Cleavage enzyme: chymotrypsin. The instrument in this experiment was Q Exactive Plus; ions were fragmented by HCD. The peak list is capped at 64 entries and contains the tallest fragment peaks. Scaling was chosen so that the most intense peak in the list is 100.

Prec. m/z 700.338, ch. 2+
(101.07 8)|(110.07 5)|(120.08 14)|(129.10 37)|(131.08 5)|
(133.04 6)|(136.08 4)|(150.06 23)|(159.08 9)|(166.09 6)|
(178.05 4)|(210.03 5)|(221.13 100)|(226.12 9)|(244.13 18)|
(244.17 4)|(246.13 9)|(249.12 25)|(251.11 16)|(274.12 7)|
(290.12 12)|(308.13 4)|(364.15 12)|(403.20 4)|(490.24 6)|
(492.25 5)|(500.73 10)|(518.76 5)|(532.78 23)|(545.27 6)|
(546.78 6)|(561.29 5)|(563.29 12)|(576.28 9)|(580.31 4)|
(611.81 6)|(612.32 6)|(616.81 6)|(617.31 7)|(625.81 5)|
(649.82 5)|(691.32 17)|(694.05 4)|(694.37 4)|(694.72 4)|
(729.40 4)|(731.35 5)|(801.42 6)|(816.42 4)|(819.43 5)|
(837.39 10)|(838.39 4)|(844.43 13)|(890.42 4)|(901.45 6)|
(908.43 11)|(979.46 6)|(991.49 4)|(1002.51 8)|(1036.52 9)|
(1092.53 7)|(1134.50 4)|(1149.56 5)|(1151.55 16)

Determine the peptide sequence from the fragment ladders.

The neutral mass of the precursor (m/z 700.338, 2+) is 1398.661 Da.

The y ions, taken from the C-terminus, build up from water plus a proton (19.018):
y1 150.06: +131.04 = M
y2 251.11: +101.05 = T
y3 308.13: +57.02 = G
y ion 837.39: +529.26 = an open gap
y ion 908.43: +71.04 = A
y ion 1036.52: +128.09 = K
y ion 1151.55: +115.03 = D
The gap from the last y ion to the whole peptide (MH+) is 248.12, which corresponds to maybe F + T; order not shown

b ions in order from the N-terminus, measured from a proton (1.007):
b2 249.12: +248.11 = maybe F + T; order not shown
b3 364.15: +115.03 = D
b4 492.25: +128.10 = K
b5 563.29: +71.04 = A
b7 819.43: +256.14 = maybe K + Q; order not shown
b8 979.46: +160.03 = C(+57.02)
b9 1092.53: +113.07 = L/I
b10 1149.56: +57.03 = G
The gap from the last b ion to the whole peptide (MH+, less water) is 232.10, which corresponds to maybe M + T; order not shown

Partial sequence: {248.11}DKA{256.14}C(cam)LGTM. Any L could be I.

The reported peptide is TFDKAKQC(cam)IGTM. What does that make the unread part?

Gap 248.11 -> TF (248.116)
Gap 256.14 -> KQ (256.154)
The peptide's calculated mass is 1398.664 Da.

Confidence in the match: 99%
Peaks accounted for: imm(Q) = 101.07, imm(F) = 120.08, int. GT-CO = 131.08, imm(C(cam)) = 133.04, y1 = 150.06, int. GT = 159.08, a2 = 221.13, int. DK = 244.13, int. C(cam)I-CO = 246.13, b2 = 249.12, y2 = 251.11, int. C(cam)I = 274.12, y3-H2O = 290.12, y3 = 308.13, b3 = 364.15, y4-H2O = 403.20, b8²⁺ = 490.24, b4 = 492.25, y9²⁺ = 518.76, b5-H2O = 545.27, b9²⁺ = 546.78, b5 = 563.29, y10²⁺ = 576.28, b11-H2O²⁺ = 616.81, b11-NH3²⁺ = 617.31, b11²⁺ = 625.81, y11²⁺ = 649.82, precursor-H2O²⁺ = 691.32, b7-H2O = 801.42, b7 = 819.43, y7 = 837.39, y8-H2O = 890.42, y8 = 908.43, b8 = 979.46, y9 = 1036.52, b9 = 1092.53, b10 = 1149.56, y10 = 1151.55